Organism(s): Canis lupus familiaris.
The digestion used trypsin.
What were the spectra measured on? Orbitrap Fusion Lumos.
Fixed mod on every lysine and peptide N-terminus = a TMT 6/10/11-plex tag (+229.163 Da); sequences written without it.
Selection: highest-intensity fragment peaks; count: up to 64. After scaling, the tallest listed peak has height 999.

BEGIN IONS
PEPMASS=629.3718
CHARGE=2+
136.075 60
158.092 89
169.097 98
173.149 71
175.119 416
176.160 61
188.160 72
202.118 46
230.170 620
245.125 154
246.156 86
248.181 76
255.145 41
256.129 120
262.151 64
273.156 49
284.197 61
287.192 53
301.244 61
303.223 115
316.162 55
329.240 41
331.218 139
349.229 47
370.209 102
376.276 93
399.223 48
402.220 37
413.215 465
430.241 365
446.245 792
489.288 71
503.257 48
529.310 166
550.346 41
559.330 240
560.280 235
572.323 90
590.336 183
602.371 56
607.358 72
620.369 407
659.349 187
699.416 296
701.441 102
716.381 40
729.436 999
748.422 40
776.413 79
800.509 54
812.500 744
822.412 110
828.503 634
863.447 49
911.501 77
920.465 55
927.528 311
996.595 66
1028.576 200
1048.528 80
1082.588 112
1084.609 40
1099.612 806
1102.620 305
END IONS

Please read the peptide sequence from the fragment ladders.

A precursor at m/z 629.3718 with charge 2+ means a neutral mass of 1256.729 Da.

y ladder from the C-terminus, baseline water + proton = 19.018:
y1 175.119: +156.101 = R
y2 262.151: +87.032 = S
y4 430.241: +168.090 = possibly A + P (order not shown)
y5 529.310: +99.069 = V
y7 699.416: +170.106 = possibly A + V, or G + L/I (order not shown)
y8 812.500: +113.084 = L/I
y9 927.528: +115.028 = D
What remains between the final y ion and the whole peptide (MH+)? 330.21 = T with the terminal +229.16

b ladder from the N-terminus, baseline proton = 1.007:
b1 331.218: +330.211 = T with the terminal +229.16
b2 446.245: +115.027 = D
b3 559.330: +113.085 = L/I
b5 729.436: +170.106 = possibly A + V, or G + L/I (order not shown)
b6 828.503: +99.067 = V
b8 996.595: +168.092 = possibly A + P (order not shown)
What remains between the final b ion and the whole peptide (MH+, less water)? 243.13 = possibly R + S (order not shown)

So far the sequence reads TDL[170.106]V[168.092]SR, with masses in place of the unread parts. L is written for L/I.

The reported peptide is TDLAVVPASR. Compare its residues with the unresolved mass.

AV weighs 170.106, for the gap of 170.106.
PA weighs 168.090, for the gap of 168.092.
The whole peptide comes to 1256.729 Da, against 1256.729 measured.

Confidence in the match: firm
Annotation:
729.436,b5
446.245,b2
812.500,y8
828.503,b6
230.170,tag ion
413.215,y4-NH3
175.119,y1
620.369,precursor-H2O²⁺
430.241,y4
927.528,y9
699.416,y7
559.330,b3
529.310,y5
245.125,y2-NH3
331.218,b1
256.129,PAS internal
303.223,a1
701.441,a5
169.097,PA internal
158.092,y1-NH3
996.595,b8
262.151,y2
284.197,LAV internal
316.162,y3-NH3
800.509,a6
399.223,DLAV internal